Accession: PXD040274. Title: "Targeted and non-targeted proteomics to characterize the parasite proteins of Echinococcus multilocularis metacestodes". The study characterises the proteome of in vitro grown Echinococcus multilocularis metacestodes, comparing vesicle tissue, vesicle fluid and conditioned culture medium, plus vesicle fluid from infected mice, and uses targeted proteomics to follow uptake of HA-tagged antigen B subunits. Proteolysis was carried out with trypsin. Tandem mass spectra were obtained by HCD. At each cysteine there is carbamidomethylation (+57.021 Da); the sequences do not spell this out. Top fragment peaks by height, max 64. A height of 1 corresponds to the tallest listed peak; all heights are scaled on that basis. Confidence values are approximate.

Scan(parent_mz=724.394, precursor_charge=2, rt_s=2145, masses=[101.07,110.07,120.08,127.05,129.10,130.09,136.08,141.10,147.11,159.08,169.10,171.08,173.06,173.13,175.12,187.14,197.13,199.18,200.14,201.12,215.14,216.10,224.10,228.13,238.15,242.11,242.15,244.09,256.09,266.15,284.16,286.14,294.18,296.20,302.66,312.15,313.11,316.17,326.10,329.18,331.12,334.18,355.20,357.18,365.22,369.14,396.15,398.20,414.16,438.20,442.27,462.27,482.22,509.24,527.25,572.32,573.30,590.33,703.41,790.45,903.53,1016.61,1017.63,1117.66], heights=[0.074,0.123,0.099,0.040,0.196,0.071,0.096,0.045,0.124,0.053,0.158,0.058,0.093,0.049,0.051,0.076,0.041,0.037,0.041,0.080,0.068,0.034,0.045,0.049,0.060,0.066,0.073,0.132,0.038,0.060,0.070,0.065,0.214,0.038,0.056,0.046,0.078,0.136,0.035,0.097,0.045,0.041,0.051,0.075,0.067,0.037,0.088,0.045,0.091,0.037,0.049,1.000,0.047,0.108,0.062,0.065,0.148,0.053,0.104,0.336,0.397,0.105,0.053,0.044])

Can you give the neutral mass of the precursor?
Mass (neutral) 1446.773 Da, computed as (m/z − 1.00728) × 2.

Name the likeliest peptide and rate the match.
GDASTIISLQPAFK
Confidence: confident

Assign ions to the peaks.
{"101.07": "imm(Q)", "120.08": "imm(F)", "129.10": "y1-H2O", "130.09": "y1-NH3", "141.10": "internal PA-CO", "147.11": "y1", "159.08": "internal AS", "169.10": "internal PA", "173.06": "b2", "173.13": "internal IS-CO", "187.14": "internal TI-CO", "197.13": "internal TI-H2O", "201.12": "internal IS", "215.14": "internal TI", "216.10": "a3", "242.15": "internal LQ", "244.09": "b3", "294.18": "y2", "313.11": "b4-H2O", "316.17": "internal PAF", "329.18": "internal SLQ", "331.12": "b4", "365.22": "y3", "414.16": "b5-H2O", "442.27": "internal ISLQ", "462.27": "y4", "527.25": "b6-H2O", "573.30": "y5-NH3", "590.33": "y5", "703.41": "y6", "790.45": "y7", "903.53": "y8", "1016.61": "y9", "1117.66": "y10"}